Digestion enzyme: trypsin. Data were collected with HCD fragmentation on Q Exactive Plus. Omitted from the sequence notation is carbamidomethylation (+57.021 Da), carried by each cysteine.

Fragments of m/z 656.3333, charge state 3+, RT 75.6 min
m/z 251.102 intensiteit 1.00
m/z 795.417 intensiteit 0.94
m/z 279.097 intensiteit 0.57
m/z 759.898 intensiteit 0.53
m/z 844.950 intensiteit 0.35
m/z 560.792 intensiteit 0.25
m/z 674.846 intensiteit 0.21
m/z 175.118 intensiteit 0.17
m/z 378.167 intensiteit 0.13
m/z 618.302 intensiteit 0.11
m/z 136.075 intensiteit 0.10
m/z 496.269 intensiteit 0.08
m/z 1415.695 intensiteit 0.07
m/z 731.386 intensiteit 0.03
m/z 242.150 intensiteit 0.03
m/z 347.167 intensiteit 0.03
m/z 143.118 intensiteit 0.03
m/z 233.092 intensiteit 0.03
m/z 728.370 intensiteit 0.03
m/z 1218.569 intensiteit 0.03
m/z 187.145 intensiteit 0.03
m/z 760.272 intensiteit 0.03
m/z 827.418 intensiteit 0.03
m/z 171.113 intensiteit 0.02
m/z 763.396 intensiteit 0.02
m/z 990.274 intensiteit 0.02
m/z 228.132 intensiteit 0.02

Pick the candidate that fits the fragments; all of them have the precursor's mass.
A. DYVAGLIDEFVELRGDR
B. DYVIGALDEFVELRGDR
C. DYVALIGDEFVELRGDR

A fits best. Matched ions (b and y): 12 for A, 10 for B and 10 for C.

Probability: 99%
Fragment annotation: {"imm Y": 136.075, "internal-VA-CO": 143.118, "internal-VA": 171.113, "y1": 175.118, "internal-VAG": 228.132, "internal-AGL": 242.150, "a2": 251.102, "b2": 279.097, "y3": 347.167, "b3": 378.167, "y8++": 496.269, "y9++": 560.792, "y10++": 618.302, "y11++": 674.846, "y6-NH3": 728.370, "y12++": 731.386, "y13++": 759.898, "y14++": 795.417, "y15++": 844.950, "y10-NH3": 1218.569}